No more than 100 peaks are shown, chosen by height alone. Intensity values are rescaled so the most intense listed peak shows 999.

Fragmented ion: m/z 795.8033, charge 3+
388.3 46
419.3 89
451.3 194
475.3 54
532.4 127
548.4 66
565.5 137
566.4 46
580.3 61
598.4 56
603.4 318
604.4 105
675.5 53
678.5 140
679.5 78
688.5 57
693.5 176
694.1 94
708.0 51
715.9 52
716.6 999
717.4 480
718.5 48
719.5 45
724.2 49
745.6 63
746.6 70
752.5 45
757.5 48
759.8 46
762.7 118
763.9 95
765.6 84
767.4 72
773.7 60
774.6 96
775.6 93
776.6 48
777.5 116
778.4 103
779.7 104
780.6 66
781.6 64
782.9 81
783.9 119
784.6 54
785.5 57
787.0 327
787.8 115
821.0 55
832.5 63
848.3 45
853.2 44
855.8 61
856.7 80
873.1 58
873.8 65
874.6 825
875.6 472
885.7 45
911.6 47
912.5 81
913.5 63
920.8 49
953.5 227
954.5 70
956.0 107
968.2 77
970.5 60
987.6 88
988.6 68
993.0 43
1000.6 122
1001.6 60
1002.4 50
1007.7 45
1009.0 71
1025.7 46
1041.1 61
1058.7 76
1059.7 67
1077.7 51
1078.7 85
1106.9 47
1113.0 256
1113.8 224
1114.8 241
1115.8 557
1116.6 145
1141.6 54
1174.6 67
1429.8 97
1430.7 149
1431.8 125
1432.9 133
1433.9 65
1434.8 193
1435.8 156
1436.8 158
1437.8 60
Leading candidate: [TMTpro]-AVTVYDK[TMTpro]PASFFK[TMTpro], 0.99
Modified residues: a TMTpro tag on the N-terminus, a TMTpro tag on K7 and a TMTpro tag on K13; Elemental formula: C95[13C]21H180N18[15N]6O28; Monoisotopic mass: 2384.3926 Da; Precursor error: -1.9 ppm; Bond coverage: 9 of 12; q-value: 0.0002; Order taken from the database: A1-V2, T3-V4, P8-A9
Fragment assignments: 451.3 [y(1)+] | 475.3 [b(2)+] | 548.4 [a(3)+] | 598.4 [y(2)+] | 675.5 [b(4)+] | 693.5 [b(7)++] | 716.6 [y(7)++] | 745.6 [y(3)+] | 765.6 [y(8)-H2O++] | 774.6 [y(8)++] | 777.5 [b(9)++] | 821.0 [b(10)++] | 832.5 [y(4)+] | 953.5 [b(6)+] | 954.5 [b(6)+ iso1] | 956.0 [y(11)++] | 968.2 [b(12)++] | 1000.6 [y(6)+] | 1001.6 [y(6)+ iso1] | 1432.9 [y(7)+] | 1433.9 [y(7)+ iso1]

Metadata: Sample species: Homo sapiens. HEK293T cells were subjected to Torin1 treatment or withdrawal of single amino acids, and newly synthesized proteins were labelled with azidohomoalanine, enriched on streptavidin and quantified by TMTpro 16plex. Trypsin digestion with RapiGest, TMTpro 16plex labelling, C18 SPE, Accucore150 column 180 min gradient, Orbitrap Fusion Lumos, MS3 TMT with real-time search. Sample conditions: strain: HEK293T; material: cultured cells; extract: AHA-labelled newly synthesized proteins, streptavidin enrichment. The sample was digested using trypsin. The fragmentation method was CID, and the measurements were made on Orbitrap Fusion Lumos. MS2 resolution: low (0.5 m/z tolerance).